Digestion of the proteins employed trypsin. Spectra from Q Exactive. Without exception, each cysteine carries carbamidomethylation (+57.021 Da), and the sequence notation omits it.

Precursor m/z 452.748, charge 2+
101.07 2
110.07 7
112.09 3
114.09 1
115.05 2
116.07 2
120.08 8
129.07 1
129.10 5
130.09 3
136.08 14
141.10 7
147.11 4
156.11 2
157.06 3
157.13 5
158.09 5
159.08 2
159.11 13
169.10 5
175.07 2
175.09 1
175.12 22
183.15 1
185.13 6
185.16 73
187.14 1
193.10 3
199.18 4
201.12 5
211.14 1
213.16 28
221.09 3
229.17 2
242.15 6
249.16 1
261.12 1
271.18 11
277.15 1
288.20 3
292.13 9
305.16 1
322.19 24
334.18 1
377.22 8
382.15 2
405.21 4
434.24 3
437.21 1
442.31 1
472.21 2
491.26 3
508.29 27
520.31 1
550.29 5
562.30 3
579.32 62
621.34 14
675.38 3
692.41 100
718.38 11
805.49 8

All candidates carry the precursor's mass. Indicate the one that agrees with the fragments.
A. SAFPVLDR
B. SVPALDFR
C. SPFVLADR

B
In terms of matched b and y ions, the counts are 2 for A, 6 for B and 1 for C.

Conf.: 0.99
Assignments:
112.09,immonium R-NH3
120.08,immonium F
158.09,y1-NH3+
159.11,a2+
169.10,b2-H2O+
175.12,y1+
305.16,y2-NH3+
322.19,y2+
437.21,y3+
550.29,y4+
621.34,y5+
718.38,y6+
Probable co-eluting peptide: VIIAGYLR [z=2] - b2+ 213.16, y2+ 288.20, y4+ 508.29, y5+ 579.32, y6+ 692.41, y7+ 805.49